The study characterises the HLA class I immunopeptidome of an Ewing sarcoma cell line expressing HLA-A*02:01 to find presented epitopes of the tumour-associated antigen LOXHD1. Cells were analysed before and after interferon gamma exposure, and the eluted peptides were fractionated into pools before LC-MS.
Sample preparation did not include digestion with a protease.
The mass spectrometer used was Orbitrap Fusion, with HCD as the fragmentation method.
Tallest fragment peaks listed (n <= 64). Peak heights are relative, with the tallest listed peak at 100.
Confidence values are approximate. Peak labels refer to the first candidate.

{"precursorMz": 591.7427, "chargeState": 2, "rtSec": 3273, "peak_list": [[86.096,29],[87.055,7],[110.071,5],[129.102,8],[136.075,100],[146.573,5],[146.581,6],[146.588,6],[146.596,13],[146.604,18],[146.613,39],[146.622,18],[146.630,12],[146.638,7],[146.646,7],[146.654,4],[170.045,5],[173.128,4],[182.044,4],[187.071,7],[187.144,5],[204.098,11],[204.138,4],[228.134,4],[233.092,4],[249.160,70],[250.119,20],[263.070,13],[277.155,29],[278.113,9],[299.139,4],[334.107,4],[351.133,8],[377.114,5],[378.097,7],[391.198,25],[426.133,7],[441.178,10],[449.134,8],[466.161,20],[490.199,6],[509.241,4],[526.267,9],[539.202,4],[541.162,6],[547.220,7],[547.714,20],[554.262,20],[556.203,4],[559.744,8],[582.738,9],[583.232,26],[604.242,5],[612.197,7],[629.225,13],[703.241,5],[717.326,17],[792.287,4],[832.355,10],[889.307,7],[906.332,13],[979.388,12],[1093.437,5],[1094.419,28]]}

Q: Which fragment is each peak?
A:
- y2, 204.098
- y3, 351.133
- y4, 466.161
- y5, 629.225
- y6, 792.287
- y7, 906.332
- b2, 277.155
- b3, 391.198
- b4, 554.262
- b5, 717.326
- b6, 832.355
- b7, 979.388
- b8, 1093.437
- y2-NH3, 187.071
- y3-NH3, 334.107
- y4-NH3, 449.134
- y5-NH3, 612.197
- y7-NH3, 889.307
- a2, 249.160
- a4, 526.267
- precursor-CH4SO 2+, 559.744
- precursor-H2O 2+, 582.738
- precursor-NH3 2+, 583.232
- internal IN, 228.134
- internal NY-CO, 250.119
- internal DM[Oxidation], 263.070
- internal NY, 278.113
- internal DM[Oxidation]N, 377.114
- internal YDM[Oxidation], 426.133
- internal NYY, 441.178
- internal NYYD, 556.203
- Imm-L/I, 86.096
- Imm-N, 87.055
- Imm-Y, 136.075

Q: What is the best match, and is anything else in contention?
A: YINYYDM[Oxidation]NA (confident, 99%)

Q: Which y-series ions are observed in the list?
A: y2, y3, y4, y5, y6 and y7.

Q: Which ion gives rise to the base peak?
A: At m/z 136.075 the ion is Imm-Y, which denotes the immonium ion of tyrosine.

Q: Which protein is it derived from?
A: Macrophage migration inhibitory factor (MIF, P14174), residues 96 to 104.

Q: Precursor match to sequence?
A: Calculated m/z: 591.7422; error: +0.8 ppm.